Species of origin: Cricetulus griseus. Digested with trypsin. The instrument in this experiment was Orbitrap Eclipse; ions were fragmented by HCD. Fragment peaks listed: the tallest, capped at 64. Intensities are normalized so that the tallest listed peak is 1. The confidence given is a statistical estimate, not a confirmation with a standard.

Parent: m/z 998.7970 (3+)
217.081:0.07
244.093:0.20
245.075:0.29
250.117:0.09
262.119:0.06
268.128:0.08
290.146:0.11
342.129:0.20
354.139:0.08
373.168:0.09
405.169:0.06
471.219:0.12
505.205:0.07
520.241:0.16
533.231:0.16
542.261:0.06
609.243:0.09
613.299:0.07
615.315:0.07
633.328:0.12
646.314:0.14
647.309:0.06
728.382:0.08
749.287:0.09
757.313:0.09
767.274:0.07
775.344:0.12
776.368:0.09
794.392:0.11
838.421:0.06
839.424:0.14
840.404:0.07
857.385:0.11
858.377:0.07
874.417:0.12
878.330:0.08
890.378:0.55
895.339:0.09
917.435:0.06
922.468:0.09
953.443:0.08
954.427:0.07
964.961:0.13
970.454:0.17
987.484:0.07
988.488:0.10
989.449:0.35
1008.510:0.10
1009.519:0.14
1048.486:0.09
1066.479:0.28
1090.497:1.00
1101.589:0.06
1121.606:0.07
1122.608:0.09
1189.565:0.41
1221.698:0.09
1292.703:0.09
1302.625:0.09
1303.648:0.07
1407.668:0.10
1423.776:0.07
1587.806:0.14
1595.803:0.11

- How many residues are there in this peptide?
  Residues: 27.

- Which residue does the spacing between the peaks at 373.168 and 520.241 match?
  Taking the difference yields 147.073, in agreement with phenylalanine (F), residue mass 147.068.

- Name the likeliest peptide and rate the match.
  #1 DSIGFISSQMPEDPSTLVTVDEIQDDR, near certain

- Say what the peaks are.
  internal ED-CO at 217.081; internal QD at 244.093; internal ED at 245.075; y2 at 290.146; internal PED at 342.129; b4 at 373.168; y3 at 405.169; b5 at 520.241; y4 at 533.231; b6-H2O at 615.315; b6 at 633.328; y5 at 646.314; y6 at 775.344; y14²⁺ at 794.392; y7 at 890.378; b9-H2O at 917.435; y17²⁺ at 964.961; y8 at 989.449; b10-H2O at 1048.486; b10 at 1066.479; y9 at 1090.497; y10 at 1189.565; y23-H2O²⁺ at 1302.625; y14 at 1587.806

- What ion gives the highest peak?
  The annotation at m/z 1090.497 is y9, which stands for the last 9 residues (TVDEIQDDR), charge 1+.

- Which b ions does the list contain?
  b4, b5, b6 and b10.

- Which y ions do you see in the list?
  y2, y3, y4, y5, y6, y7, y8, y9, y10, y14 and y17.

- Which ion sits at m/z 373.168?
  mz=373.168; ion=b4; description=the first 4 residues (DSIG), charge 1+